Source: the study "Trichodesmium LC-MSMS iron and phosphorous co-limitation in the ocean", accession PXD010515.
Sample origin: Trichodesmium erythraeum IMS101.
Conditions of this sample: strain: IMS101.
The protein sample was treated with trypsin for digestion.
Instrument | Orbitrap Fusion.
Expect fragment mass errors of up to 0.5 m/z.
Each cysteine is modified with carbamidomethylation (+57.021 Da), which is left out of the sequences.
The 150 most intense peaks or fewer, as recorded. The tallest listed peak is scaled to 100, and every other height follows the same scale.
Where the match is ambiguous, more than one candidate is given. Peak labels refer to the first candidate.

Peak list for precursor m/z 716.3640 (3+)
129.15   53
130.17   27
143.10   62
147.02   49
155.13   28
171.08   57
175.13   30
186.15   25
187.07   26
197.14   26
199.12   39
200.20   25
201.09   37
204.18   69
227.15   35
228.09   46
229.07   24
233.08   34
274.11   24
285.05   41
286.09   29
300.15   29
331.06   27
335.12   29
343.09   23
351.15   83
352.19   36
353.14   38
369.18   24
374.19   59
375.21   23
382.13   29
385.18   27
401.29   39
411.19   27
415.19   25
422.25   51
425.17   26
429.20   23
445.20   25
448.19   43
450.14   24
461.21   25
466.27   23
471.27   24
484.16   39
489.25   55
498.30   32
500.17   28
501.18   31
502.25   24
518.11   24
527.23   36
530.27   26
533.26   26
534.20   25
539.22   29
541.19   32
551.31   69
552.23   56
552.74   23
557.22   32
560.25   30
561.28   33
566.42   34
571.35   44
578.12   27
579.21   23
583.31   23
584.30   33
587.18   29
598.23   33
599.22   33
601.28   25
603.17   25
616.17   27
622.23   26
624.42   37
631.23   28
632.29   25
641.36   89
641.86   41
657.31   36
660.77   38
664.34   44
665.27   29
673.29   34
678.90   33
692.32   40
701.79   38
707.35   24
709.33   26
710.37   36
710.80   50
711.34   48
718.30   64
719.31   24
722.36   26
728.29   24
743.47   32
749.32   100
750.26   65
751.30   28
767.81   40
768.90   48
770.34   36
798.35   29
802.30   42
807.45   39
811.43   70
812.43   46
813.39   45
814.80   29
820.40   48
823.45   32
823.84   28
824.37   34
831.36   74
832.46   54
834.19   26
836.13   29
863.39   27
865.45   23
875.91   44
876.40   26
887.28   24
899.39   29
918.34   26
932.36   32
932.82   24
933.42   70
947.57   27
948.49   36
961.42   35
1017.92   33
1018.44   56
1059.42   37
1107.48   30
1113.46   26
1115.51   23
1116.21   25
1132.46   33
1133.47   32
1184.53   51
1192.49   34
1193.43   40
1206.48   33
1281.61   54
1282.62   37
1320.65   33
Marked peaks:
m/z 143.10: a2
m/z 147.02: y1
m/z 171.08: b2
m/z 186.15: y2-H2O
m/z 187.07: y2-NH3
m/z 204.18: y2
m/z 351.15: y3
m/z 422.25: y4
m/z 533.26: y5-H2O or b14+++
m/z 539.22: y9++
m/z 551.31: y5
m/z 660.77: y11++
m/z 664.34: y6
m/z 728.29: b7
m/z 767.81: y13++
m/z 811.43: y7
m/z 812.43: y7 isotope
m/z 863.39: b15++
m/z 875.91: y15++
m/z 899.39: b16++
m/z 932.36: y16++
m/z 948.49: y8
m/z 1192.49: y10
m/z 1320.65: y11
Best hit: IGLNSQDVKDEHFIEAFGK
Estimated confidence: 0.99
Molecular formula: C96H147N25O31; Intensity explained: 19%; Bond coverage: 16 of 18; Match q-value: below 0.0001; Source protein: Protein nucleotidyltransferase YdiU (ydiU, Q115Q9); Taxon: Trichodesmium erythraeum; Measured neutral mass: 2146.070 Da; Residues the ladder does not order: I1-G2, S5-Q6